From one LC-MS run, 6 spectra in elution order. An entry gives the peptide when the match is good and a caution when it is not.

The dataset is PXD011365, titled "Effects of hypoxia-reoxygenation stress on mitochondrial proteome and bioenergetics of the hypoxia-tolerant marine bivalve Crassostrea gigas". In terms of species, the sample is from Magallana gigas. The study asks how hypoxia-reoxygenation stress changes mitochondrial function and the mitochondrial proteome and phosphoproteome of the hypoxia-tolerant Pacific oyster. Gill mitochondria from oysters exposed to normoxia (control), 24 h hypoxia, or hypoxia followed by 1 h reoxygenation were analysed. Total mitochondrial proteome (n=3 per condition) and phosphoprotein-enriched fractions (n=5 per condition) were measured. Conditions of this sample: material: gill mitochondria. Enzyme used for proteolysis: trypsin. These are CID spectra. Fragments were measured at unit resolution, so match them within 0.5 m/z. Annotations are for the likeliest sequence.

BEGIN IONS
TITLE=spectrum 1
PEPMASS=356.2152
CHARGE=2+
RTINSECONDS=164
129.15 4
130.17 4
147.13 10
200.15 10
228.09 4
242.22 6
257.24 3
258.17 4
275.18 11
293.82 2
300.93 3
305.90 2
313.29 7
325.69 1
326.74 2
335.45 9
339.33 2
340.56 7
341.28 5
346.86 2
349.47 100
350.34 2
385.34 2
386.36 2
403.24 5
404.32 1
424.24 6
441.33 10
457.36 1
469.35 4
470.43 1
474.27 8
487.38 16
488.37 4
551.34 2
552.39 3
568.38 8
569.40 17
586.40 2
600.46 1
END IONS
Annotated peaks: none made
Best candidate: unassigned
Measured neutral mass: 710.416 Da

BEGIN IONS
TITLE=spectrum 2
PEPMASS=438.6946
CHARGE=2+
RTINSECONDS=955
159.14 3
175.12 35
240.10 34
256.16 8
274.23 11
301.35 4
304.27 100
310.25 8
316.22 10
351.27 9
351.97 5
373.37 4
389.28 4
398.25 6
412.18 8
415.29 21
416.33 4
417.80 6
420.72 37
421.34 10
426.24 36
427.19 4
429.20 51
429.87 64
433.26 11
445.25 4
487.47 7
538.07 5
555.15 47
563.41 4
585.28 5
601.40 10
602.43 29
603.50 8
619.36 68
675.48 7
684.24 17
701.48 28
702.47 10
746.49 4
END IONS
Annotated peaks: none made
Best candidate: unidentified
Measured neutral mass: 875.375 Da

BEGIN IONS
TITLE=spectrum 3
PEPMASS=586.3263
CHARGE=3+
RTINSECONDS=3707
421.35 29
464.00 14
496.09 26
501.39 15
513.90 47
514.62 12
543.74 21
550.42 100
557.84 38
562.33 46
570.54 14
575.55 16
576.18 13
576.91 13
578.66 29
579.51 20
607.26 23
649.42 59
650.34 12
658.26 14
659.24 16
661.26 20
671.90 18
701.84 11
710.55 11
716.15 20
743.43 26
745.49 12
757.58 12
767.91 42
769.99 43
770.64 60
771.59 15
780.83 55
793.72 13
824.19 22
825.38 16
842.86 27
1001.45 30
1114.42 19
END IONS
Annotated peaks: none made
Best candidate: unassigned
Measured neutral mass: 1755.957 Da

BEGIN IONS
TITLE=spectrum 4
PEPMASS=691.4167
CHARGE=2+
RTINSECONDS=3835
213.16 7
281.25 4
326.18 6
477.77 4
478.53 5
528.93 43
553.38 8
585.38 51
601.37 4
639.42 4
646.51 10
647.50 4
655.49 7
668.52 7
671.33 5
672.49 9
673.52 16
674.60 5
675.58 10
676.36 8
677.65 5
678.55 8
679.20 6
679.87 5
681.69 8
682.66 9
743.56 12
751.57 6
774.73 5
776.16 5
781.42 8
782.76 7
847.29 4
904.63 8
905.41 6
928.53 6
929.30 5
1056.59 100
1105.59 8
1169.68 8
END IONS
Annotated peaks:
y6 646.51
y7 743.56
y10 1056.59
y10(2+) 528.93
y11 1169.68
y11(2+) 585.38
b2 213.16
b3 326.18
b6 639.42
b11-NH3 1105.59
prec-H2O(2+) 682.66
y6 M+1 647.50
Best candidate: IVIPTDPSLSVLK (prob. 0.75)
Measured neutral mass: 1380.819 Da

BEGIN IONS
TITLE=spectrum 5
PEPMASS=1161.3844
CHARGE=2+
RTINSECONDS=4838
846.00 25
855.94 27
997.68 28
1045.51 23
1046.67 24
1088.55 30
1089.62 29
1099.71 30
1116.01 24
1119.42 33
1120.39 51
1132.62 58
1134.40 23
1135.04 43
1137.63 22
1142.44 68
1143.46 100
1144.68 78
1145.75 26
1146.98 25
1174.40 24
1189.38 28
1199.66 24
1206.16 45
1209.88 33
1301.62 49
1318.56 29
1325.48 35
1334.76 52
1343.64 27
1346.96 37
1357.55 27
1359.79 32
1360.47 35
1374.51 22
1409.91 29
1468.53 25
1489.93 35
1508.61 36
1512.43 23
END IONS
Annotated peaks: none made
Best candidate: unknown
Measured neutral mass: 2320.754 Da

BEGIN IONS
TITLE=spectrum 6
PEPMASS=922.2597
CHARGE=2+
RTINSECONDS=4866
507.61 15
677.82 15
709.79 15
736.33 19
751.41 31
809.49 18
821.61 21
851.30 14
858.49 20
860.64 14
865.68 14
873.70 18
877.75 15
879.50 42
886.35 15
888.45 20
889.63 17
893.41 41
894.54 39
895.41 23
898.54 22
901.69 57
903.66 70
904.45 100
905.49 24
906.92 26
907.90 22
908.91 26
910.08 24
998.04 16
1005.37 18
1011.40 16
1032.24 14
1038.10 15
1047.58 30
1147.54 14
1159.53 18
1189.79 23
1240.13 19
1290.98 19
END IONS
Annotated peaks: none made
Best candidate: unknown
Measured neutral mass: 1842.505 Da